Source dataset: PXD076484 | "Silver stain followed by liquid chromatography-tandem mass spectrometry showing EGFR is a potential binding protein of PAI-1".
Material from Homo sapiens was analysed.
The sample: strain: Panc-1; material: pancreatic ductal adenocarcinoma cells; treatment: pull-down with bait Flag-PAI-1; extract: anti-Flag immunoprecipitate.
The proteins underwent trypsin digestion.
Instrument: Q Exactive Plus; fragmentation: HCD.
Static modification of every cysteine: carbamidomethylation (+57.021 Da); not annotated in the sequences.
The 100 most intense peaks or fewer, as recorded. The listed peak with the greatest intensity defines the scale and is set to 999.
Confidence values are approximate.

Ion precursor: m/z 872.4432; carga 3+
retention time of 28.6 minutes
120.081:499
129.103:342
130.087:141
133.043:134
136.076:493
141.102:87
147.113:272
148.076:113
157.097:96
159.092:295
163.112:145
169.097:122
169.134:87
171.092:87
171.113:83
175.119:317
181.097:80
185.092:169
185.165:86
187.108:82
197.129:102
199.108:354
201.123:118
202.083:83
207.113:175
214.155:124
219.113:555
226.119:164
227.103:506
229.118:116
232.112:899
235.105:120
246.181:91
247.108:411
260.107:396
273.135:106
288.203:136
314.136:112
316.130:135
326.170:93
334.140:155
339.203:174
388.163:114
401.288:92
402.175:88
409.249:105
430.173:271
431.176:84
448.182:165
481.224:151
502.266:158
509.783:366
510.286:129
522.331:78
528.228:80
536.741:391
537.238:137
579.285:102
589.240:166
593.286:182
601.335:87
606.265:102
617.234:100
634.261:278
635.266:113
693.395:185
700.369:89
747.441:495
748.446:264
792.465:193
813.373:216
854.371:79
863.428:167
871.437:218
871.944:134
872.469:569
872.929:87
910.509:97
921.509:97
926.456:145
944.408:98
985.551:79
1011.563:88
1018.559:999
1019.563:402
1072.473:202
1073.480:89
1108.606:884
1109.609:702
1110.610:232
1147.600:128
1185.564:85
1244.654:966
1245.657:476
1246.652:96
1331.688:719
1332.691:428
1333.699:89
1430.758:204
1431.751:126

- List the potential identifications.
  CVDGKGPTEQLVSPEPEVYEILR
Certainty: high

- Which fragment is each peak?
  133.043: a1
136.076: imm. Y
175.119: y1
232.112: a2
260.107: b2
288.203: y2
314.136: SPE internal
326.170: PEV internal
401.288: y3
509.783: y8++
510.286: y8++ isotope
528.228: b10-NH3++
536.741: b10++
537.238: b10++ isotope
593.286: b11++
693.395: y5
792.465: y6
921.509: y7
944.408: b9
1018.559: y8
1019.563: y8 isotope
1072.473: b10
1073.480: b10 isotope
1147.600: y9
1185.564: b11
1244.654: y10
1245.657: y10 isotope
1246.652: y10 2nd isotope
1331.688: y11
1332.691: y11 isotope
1333.699: y11 2nd isotope
1430.758: y12
1431.751: y12 isotope